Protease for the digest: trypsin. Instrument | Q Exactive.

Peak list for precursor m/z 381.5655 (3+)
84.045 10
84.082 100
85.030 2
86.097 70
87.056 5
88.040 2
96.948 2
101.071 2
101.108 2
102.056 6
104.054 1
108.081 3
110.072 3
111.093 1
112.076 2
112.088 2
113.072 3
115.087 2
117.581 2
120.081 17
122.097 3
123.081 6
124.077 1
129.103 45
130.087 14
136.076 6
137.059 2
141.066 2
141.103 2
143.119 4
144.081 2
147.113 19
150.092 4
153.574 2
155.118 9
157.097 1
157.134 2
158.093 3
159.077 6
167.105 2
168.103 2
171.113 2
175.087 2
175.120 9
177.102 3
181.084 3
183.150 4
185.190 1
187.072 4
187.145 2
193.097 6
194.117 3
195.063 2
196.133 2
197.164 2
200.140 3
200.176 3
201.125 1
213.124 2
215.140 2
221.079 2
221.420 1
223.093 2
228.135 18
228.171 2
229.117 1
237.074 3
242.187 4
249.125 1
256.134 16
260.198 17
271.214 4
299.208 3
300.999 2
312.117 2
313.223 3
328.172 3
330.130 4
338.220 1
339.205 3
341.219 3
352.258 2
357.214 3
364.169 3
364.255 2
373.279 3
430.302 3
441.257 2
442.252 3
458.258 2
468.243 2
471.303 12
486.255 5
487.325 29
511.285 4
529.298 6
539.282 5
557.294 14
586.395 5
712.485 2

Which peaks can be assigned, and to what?
147.113	y1
260.198	y2
373.279	y3
187.145	y3²⁺
430.302	y4
487.325	y5
586.395	y6
458.258	y9²⁺
228.171	b2
357.214	b3
486.255	b4
557.294	b5
442.252	b9²⁺
129.103	y1-H2O
130.087	y1-NH3
242.187	y2-H2O
339.205	b3-H2O
468.243	b4-H2O
539.282	b5-H2O
101.108	a1
200.176	a2
529.298	a5
228.135	int(AVG)
330.130	int(EEA)
341.219	int(GGLL)
84.045	immonium E-H2O
84.082	immonium K-NH3
86.097	immonium L/I
102.056	immonium E

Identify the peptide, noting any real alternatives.
1. KVEEAVGGLLK (confidence 99%)

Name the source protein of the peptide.
AsmA domain-containing protein (NITMOv2_0201, A0A0K2G6P0), residues 517 to 527.